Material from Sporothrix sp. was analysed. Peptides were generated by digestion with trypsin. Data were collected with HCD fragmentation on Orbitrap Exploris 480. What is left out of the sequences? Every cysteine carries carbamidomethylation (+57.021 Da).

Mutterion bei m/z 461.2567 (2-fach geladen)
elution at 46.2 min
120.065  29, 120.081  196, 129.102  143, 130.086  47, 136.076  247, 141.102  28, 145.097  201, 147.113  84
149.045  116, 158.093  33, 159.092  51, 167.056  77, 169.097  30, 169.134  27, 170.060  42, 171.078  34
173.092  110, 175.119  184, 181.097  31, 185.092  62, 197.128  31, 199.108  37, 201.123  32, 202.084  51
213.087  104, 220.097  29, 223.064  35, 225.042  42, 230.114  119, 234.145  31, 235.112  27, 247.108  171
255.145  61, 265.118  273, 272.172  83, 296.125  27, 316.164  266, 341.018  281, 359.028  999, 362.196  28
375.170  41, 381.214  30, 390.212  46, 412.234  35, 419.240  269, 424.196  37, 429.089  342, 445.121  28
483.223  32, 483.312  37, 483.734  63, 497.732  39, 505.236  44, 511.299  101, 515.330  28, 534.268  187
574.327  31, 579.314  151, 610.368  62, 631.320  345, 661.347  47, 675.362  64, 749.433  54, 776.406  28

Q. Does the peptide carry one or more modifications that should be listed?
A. No, there is none to report.

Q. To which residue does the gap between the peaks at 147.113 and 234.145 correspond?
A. The gap is 87.032, which matches serine (S), residue mass 87.032.

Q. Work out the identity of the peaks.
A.
120.081	F immonium
129.102	y(1)-H2O
130.086	y(1)-NH3
145.097	a(2)
147.113	y(1)
173.092	b(2)
230.114	b(3)
234.145	y(2)
381.214	y(3)
579.314	y(5)

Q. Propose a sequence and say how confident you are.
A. TAGLPTFSK
Confidence in the match: 0.99
Also possible: none in contention

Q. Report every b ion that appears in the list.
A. b2 and b3.

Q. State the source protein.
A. Alkylphosphocholine resistance protein lem3 (LEM3, A0ABP0BGZ9, Sporothrix eucalyptigena), residues 309 to 317 (shared; other genes: 1).